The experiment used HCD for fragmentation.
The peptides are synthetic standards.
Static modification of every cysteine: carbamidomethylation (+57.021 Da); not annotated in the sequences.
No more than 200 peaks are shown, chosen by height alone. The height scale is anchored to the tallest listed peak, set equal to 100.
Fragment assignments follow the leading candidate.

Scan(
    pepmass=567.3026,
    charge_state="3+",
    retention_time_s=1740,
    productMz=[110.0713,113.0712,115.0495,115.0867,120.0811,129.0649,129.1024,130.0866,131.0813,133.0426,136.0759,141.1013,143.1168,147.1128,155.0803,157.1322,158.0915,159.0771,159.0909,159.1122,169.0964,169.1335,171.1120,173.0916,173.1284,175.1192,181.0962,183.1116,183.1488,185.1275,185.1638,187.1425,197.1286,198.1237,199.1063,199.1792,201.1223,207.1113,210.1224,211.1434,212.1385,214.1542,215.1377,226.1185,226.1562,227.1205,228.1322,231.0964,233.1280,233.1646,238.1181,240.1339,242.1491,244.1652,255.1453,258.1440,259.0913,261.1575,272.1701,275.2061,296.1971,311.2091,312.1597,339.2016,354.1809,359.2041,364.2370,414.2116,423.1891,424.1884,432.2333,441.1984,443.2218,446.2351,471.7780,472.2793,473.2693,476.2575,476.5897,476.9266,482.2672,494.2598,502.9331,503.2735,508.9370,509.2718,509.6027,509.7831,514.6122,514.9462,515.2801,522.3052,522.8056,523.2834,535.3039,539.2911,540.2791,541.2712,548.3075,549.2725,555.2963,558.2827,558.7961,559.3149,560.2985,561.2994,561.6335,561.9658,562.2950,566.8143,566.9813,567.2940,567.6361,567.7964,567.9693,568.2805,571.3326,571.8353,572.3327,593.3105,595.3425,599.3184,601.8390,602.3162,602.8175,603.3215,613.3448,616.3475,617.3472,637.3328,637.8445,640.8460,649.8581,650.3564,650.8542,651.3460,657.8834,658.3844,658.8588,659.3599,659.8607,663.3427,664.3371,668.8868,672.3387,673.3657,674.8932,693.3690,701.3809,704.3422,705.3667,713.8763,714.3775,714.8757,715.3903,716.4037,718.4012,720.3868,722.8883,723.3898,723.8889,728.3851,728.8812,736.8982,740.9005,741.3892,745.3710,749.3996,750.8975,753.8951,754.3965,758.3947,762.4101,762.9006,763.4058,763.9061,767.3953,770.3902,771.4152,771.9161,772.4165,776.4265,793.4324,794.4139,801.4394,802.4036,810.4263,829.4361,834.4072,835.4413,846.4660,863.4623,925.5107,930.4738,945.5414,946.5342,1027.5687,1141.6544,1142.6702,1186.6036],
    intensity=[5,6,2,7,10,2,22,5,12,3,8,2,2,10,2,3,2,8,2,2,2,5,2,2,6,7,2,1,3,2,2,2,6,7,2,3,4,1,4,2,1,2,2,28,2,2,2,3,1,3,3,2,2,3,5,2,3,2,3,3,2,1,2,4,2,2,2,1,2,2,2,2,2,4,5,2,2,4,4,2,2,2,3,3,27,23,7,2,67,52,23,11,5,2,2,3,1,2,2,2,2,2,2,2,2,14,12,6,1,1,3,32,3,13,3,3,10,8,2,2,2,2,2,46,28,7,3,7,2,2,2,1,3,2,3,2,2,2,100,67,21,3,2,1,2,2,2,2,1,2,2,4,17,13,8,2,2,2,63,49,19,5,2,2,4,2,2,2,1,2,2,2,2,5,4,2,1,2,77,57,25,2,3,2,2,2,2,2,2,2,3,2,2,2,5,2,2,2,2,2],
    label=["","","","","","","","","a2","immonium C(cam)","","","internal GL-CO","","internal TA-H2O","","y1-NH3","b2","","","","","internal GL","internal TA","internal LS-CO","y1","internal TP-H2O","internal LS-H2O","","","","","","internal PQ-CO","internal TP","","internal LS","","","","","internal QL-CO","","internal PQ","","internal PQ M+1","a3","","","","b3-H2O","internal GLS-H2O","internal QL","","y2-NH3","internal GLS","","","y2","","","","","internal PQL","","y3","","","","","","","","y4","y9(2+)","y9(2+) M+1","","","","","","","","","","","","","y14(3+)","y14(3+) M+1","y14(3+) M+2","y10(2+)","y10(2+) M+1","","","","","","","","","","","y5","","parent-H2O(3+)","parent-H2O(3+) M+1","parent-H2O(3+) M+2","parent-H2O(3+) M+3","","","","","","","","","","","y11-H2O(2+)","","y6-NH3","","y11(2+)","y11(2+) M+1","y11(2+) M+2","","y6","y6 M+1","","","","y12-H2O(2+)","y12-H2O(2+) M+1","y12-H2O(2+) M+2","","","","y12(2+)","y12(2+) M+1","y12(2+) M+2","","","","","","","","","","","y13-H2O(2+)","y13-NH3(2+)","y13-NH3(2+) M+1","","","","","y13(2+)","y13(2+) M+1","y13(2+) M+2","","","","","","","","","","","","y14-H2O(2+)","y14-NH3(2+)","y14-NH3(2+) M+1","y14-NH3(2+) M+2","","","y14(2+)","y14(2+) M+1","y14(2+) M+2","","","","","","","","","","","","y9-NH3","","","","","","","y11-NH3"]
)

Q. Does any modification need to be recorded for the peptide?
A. No, none.

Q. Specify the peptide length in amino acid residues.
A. Peptide length = 16 residues.

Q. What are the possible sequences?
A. GTPQLCTARVGLSSPR
Confidence: confident
Another precursor seems to contribute: EEVTVPVVQEGSAVKK (3+), giving y1 147.1128, b2 259.0913, y2 275.2061, b7 754.3965, y8 846.4660, y9 945.5414, y11 1141.6544